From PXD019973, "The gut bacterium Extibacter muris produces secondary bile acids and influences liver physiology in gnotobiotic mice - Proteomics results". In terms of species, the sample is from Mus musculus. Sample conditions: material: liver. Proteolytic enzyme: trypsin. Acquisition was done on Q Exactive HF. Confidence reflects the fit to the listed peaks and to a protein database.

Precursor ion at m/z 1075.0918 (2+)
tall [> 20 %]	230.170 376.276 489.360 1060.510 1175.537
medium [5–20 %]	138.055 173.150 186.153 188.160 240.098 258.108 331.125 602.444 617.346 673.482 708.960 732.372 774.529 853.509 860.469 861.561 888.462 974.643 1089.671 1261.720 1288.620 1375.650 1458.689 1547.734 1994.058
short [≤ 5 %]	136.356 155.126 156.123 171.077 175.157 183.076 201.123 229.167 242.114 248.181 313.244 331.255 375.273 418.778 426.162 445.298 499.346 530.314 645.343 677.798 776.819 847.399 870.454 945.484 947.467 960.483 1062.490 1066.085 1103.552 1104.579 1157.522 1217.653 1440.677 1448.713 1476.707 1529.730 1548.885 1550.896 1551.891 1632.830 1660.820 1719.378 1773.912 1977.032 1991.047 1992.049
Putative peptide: (ac)-ASGADSK(tmt)GDDLSTAILK(tmt) (confidence 99%)
Mods: acetylation on the N-terminus, a TMT 6/10/11-plex tag on K7 and a TMT 6/10/11-plex tag on K17 | Elemental formula: C86[13C]8H159N21[15N]2O33 | Precursor mass error: +0.5 ppm | Intensity explained: 81% | Organism: Mus musculus
Ion assignments:
  376.276 y1 +K(tmt)
  489.360 y2 +L
  602.444 y3 +I
  673.482 y4 +A
  774.529 y5 +T
  861.561 y6 +S
  974.643 y7 +L
  1089.671 y8 +D
  1261.720 y10 +GD
  853.509 y12(2+) +SK(tmt)
  258.108 b3 +(ac)-ASG
  888.462 b7
  945.484 b8 +G
  1060.510 b9 +D
  1175.537 b10 +D
  1288.620 b11 +L
  1375.650 b12 +S
  1476.707 b13 +T
  1547.734 b14 +A
  1660.820 b15 +I
  1773.912 b16 +L
  183.076 b2-H2O
  240.098 b3-H2O
  426.162 b5-H2O
  870.454 b7-H2O
  1157.522 b10-H2O
  1458.689 b13-H2O
  1529.730 b14-H2O
  860.469 a7
  1448.713 a13
  1632.830 a15
  1066.085 precursor-H2O(2+)
  201.123 int. LS
  331.125 int. SGAD
  445.298 int. SK(tmt)
  530.314 int. K(tmt)GD
  617.346 int. DSK(tmt)G
  645.343 int. K(tmt)GDD
  230.170 intact tag